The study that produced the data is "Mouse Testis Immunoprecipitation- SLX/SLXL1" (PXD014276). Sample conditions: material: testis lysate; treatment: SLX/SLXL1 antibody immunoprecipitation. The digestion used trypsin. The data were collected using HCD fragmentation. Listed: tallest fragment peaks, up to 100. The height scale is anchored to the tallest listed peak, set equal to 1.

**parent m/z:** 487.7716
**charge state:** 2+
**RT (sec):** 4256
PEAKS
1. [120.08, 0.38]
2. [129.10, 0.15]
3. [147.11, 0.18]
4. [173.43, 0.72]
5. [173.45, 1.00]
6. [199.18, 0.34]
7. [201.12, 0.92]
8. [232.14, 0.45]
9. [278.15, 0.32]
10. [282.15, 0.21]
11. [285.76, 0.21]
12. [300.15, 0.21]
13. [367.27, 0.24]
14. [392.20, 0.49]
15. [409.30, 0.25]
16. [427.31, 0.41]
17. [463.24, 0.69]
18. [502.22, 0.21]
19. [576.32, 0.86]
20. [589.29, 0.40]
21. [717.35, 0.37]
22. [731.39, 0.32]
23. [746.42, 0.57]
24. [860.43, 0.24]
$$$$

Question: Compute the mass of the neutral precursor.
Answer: 973.529 Da, where the mass equals 2 times (m/z − 1.00728).

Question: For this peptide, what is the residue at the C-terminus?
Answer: Residue: lysine (K).

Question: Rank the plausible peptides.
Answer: EVAVLANMK, almost certain

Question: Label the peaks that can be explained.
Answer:
- a(2), 201.12
- y(5), 576.32
- y(4), 463.24
- y(7), 746.42
- y(3), 392.20
- y(2), 278.15
- b(3)-H2O, 282.15
- b(3), 300.15
- y(1), 147.11
- y(1)-H2O, 129.10

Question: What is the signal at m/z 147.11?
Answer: Ion: y(1). m/z: 147.11. Corresponds to the last residue (K), charge 1+.

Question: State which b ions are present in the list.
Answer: b3.